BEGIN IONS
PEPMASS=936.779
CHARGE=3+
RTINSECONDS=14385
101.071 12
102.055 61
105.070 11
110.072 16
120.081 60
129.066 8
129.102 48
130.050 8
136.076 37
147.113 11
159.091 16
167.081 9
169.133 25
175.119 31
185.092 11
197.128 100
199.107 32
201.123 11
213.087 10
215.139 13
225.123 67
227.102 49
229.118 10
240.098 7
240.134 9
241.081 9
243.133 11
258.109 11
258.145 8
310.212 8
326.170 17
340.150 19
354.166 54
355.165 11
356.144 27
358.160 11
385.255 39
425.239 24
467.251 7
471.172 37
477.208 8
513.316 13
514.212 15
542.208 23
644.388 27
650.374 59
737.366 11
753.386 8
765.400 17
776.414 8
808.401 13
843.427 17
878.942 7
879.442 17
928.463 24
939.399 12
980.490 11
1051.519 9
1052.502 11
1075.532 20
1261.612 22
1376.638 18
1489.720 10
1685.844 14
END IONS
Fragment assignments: 101.07 Q immonium, 102.06 E immonium, 110.07 H immonium, 120.08 F immonium, 136.08 Y immonium, 159.09 W immonium, 175.12 y1, 185.09 internal DP-28, 197.13 a2, 199.11 internal PE-28, 201.12 internal LD-28, 213.09 internal DP, 215.14 internal LE-28, 225.12 b2, 227.10 internal PE, 229.12 internal LD, 243.13 internal LE, 310.21 internal PVL, 326.17 a3, 340.15 internal ELD-18, 354.17 b3, 356.14 internal PEE, 358.16 internal ELD, 385.26 y3, 425.24 internal PVLD, 467.25 b4, 471.17 internal DPEE, 513.32 y4, 542.21 internal PEEDA, 650.37 y5, 765.40 y6, 843.43 y13(2+), 878.94 y14(2+), 928.46 y7, 1075.53 y8, 1261.61 y9, 1376.64 y10, 1489.72 y11, 1685.84 y13
Possible peptides:
* [-17.0265]-QLELDPEEDAPVLDWFYDHQPLR | 0.99
Molecular formula: C129H182N30O41 | Intensity explained: 76% | Backbone bonds with an ion: 15 of 22 | Protein's organism: Homo sapiens

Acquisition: This sample is of Homo sapiens origin. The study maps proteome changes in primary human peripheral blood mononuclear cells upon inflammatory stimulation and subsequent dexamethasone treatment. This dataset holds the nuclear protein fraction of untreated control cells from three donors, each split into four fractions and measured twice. Experimental condition: material: peripheral blood mononuclear cells; treatment: untreated control; extract: nuclear proteins; method: Q Exactive LC-MS/MS. The data were collected using HCD fragmentation.